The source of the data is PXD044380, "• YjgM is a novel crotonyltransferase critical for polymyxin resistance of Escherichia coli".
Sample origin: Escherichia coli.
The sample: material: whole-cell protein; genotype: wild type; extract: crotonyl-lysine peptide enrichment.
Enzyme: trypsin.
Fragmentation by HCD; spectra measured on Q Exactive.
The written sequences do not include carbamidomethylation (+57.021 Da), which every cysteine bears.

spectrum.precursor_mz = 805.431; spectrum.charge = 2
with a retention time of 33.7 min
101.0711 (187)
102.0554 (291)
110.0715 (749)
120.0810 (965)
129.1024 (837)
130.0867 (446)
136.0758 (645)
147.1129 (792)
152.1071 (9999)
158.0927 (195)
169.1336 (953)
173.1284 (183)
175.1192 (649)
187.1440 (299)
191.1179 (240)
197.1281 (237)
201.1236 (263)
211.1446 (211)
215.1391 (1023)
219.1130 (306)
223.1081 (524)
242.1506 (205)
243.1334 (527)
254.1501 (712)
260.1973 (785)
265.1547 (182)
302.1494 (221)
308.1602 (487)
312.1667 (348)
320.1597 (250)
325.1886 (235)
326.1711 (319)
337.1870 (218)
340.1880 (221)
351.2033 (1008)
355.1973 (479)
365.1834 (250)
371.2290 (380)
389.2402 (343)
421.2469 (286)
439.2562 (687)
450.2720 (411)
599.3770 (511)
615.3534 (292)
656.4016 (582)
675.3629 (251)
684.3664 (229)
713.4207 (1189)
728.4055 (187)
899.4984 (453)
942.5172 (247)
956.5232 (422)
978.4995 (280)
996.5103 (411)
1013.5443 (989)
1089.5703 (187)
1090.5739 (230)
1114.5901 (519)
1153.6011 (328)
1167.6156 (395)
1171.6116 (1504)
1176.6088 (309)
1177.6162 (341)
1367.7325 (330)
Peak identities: 1171.6116 -> y12 | 713.4207 -> y7 | 215.1391 -> a2 | 1013.5443 -> y10 | 129.1024 -> y1-H2O | 147.1129 -> y1 | 260.1973 -> y2 | 439.2562 -> b3 | 656.4016 -> y6 | 243.1334 -> b2 | 1114.5901 -> y11 | 599.3770 -> y5 | 355.1973 -> internal-K(cr)GT | 899.4984 -> y8 | 130.0867 -> y1-NH3 | 956.5232 -> y9 | 996.5103 -> y10-NH3 | 371.2290 -> y3-H2O | 389.2402 -> y3 | 1367.7325 -> y13 | 1153.6011 -> y12-H2O | 102.0554 -> Imm-E | 421.2469 -> b3-H2O | 675.3629 -> y13-H2O 2+ | 325.1886 -> internal-GGPL | 684.3664 -> y13 2+ | 340.1880 -> internal-PLE | 337.1870 -> internal-K(cr)GT-H2O
Top candidate: IEK(cr)GTGGWGGPLELK, secure, 99%
Molecular formula: C74H116N18O22 | Matched intensity: 39% | Bonds covered: 12 of 14 | Protein match: PTS system glucitol/sorbitol-specific EIIB component (srlE, P56580) | Precursor neutral mass: 1608.847 Da